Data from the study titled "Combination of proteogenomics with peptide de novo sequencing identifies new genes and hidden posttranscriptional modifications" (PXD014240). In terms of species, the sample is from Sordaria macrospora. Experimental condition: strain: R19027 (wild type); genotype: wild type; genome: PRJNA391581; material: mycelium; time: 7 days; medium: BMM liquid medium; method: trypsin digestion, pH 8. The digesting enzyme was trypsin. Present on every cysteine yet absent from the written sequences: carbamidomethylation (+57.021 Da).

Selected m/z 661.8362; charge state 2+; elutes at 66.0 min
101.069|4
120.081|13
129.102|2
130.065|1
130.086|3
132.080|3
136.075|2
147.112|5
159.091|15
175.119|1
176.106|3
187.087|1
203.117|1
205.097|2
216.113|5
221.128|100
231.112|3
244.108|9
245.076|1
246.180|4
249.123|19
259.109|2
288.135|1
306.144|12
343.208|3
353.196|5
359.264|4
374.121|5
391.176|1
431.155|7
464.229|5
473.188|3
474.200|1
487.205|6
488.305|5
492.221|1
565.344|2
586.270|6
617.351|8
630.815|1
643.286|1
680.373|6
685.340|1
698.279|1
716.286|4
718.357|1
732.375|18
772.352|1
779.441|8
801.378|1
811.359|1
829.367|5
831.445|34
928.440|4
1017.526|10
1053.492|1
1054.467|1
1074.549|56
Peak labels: y1 +K at 147.112, y2 +V at 246.180, y3 +L at 359.264, y4 +E at 488.305, y5 +E at 617.351, y6 +D at 732.375, y7 +V at 831.445, y8 +W at 1017.526, y9 +G at 1074.549, b2 +TF at 249.123, b3 +G at 306.144, b4 +W at 492.221, y1-H2O at 129.102, y1-NH3 at 130.086, b2-H2O at 231.112, b3-H2O at 288.135, a2 at 221.128, a4 at 464.229, int FG at 205.097, int GW-CO at 216.113, int GW at 244.108, int DE at 245.076, int DEE at 374.121, int FGW at 391.176, int VDEE at 473.188, int DEEL at 487.205, imm F at 120.081, imm W at 159.091
Putative IDs:
#1 TFGWVDEELVK 0.99
Modifications: none; Formula: C62H91N13O19; Monoisotopic mass: 1321.6554 Da; Cleavages seen: 9 of 10; Protein: Peptidase A1 domain-containing protein (SMACR_07843, A0A8S8ZLD4); Position in protein: 282-292; Taxon: Sordaria macrospora; Observed mass: 1321.658 Da; Cleavage: one end was not made by the enzyme